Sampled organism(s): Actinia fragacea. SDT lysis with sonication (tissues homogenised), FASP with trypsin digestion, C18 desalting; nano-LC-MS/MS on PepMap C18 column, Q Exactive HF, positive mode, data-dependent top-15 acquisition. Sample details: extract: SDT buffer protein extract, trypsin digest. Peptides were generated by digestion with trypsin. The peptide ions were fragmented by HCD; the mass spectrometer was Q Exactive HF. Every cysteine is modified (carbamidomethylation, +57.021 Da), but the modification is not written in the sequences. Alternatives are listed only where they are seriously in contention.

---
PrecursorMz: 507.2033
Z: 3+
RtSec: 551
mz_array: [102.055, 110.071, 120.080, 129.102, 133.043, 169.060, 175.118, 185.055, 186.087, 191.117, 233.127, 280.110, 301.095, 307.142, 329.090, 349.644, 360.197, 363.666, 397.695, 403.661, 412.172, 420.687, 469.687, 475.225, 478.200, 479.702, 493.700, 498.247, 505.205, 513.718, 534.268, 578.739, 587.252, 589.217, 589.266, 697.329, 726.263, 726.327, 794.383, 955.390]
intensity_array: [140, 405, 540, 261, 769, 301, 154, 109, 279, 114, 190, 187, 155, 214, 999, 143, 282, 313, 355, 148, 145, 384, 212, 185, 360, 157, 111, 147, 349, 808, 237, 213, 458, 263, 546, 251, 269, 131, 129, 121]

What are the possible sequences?
EGCFADNHNDNAR, high

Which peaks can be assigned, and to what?
175.118 -> y1 | 360.197 -> y3 | 475.225 -> y4 | 589.266 -> y5 | 726.327 -> y6 | 363.666 -> y6++ | 420.687 -> y7++ | 955.390 -> y8 | 478.200 -> y8++ | 513.718 -> y9++ | 587.252 -> y10++ | 412.172 -> y7-NH3++ | 469.687 -> y8-NH3++ | 505.205 -> y9-NH3++ | 578.739 -> y10-NH3++ | 169.060 -> b2-H2O | 329.090 -> b3-H2O | 102.055 -> a1 | 186.087 -> int(NA) | 110.071 -> H immonium | 120.080 -> F immonium | 133.043 -> C(cam) immonium

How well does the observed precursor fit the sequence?
Against the calculated m/z of 507.2041, the error is -1.7 ppm.

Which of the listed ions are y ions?
y1, y3, y4, y5, y6, y7, y8, y9 and y10.

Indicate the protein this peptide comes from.
Uncharacterized protein LOC116288607 (LOC116288607, A0A6P8HF99, Actinia tenebrosa), residues 166 to 178.